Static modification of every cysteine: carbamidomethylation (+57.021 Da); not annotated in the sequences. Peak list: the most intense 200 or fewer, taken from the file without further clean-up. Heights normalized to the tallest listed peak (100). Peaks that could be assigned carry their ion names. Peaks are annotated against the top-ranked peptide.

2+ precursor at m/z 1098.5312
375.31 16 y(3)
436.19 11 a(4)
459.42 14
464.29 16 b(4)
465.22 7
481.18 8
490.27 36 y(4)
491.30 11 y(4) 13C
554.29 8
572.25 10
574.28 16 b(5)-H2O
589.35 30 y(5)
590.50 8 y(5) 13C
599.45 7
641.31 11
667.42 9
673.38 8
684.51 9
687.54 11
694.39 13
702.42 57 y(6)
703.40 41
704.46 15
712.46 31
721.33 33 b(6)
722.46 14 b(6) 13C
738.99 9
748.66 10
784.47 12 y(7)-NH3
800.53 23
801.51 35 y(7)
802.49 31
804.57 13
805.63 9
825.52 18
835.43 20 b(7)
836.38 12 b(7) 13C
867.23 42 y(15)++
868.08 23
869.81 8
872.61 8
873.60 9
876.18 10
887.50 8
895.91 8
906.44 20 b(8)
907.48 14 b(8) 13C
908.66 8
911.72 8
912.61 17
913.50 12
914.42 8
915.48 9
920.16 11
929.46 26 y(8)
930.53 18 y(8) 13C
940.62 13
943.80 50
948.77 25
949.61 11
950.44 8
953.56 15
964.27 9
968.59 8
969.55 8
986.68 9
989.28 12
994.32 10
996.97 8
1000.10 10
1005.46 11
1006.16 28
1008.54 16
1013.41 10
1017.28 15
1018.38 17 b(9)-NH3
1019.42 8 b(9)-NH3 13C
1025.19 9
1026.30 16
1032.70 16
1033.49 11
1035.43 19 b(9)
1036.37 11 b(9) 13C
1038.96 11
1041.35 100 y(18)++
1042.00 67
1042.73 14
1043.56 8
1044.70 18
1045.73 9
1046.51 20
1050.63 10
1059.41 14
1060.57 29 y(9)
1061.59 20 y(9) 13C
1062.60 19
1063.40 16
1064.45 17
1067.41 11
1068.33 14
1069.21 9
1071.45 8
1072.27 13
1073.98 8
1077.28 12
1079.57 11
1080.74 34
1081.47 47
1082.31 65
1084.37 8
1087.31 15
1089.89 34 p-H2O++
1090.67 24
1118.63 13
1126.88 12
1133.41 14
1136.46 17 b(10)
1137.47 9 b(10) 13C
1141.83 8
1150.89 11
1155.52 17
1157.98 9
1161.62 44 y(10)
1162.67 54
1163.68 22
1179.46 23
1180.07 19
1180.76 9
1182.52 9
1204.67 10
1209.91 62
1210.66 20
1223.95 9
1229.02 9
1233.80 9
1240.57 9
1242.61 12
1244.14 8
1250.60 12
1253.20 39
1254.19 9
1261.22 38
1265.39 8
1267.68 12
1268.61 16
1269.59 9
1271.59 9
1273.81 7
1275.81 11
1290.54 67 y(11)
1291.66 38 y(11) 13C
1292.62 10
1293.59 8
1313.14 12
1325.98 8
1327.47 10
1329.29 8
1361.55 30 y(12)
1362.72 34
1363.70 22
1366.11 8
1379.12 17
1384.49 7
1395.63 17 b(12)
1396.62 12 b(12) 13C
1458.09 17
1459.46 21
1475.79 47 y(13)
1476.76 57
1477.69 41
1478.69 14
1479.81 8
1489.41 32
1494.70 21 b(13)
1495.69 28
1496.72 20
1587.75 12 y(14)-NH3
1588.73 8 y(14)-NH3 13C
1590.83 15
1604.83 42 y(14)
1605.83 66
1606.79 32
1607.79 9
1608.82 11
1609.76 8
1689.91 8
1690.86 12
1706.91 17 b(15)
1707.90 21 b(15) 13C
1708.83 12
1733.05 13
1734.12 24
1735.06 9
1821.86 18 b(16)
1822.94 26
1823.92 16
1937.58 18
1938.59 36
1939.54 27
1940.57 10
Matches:
  DANYKENAETMQVLVDDLK (prob. 99%)
Calculated monoisotopic mass: 2195.0416 Da; Matched intensity: 30%; Cleavages seen: 14 of 18; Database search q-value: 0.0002; Observed mass: 2195.048 Da

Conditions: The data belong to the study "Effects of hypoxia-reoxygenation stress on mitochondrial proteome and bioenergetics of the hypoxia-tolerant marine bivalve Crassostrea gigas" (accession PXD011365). The sample under study is from Magallana gigas. Enzyme: trypsin. MS2 resolution: low (0.5 m/z tolerance).